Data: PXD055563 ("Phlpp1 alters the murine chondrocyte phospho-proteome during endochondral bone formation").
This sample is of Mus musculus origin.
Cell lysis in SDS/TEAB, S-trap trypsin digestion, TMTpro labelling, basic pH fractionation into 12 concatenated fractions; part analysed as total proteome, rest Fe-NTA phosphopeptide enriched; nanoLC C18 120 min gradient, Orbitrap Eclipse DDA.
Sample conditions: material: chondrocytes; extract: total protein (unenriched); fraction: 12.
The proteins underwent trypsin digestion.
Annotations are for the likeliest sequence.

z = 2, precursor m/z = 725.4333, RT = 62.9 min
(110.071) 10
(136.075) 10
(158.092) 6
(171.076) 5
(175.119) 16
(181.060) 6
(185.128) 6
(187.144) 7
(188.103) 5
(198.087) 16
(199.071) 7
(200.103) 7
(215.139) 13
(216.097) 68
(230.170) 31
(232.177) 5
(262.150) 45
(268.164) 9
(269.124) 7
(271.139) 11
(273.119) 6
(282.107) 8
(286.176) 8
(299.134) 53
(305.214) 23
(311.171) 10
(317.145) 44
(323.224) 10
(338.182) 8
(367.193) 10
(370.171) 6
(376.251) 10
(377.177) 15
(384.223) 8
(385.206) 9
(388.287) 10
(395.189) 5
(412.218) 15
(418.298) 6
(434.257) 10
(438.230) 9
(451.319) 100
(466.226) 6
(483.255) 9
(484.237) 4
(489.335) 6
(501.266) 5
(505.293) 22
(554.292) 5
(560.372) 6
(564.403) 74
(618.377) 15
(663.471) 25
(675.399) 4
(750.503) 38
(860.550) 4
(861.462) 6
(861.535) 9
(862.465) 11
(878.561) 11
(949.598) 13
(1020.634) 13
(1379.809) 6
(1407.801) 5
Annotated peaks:
- y1, 451.319
- y2, 564.403
- y3, 663.471
- y4, 750.503
- y5, 878.561
- y6, 949.598
- y7, 1020.634
- b2, 216.097
- b3, 317.145
- b5, 501.266
- y5-H2O, 860.550
- y5-NH3, 861.535
- b2-H2O, 198.087
- b2-NH3, 199.071
- b3-H2O, 299.134
- b4-H2O, 412.218
- b5-H2O, 483.255
- b5-NH3, 484.237
- b6-H2O, 554.292
- a2, 188.103
- int(LA), 185.128
- int(TL-CO), 187.144
- int(AQ), 200.103
- int(TL), 215.139
- int(TLA-H2O), 268.164
- int(AAQ), 271.139
- int(TLA), 286.176
- int(LAAQ), 384.223
- intact tag, 305.214
Leading candidate: TNTLAAQSVIK(+304.21) - secure, 99%
Modified residues: a TMTpro tag on K11
Share of listed intensity explained: 63%
Bonds covered: 9 of 10
Taxon: Mus musculus
Order not fixed by the main ion series: T1-N2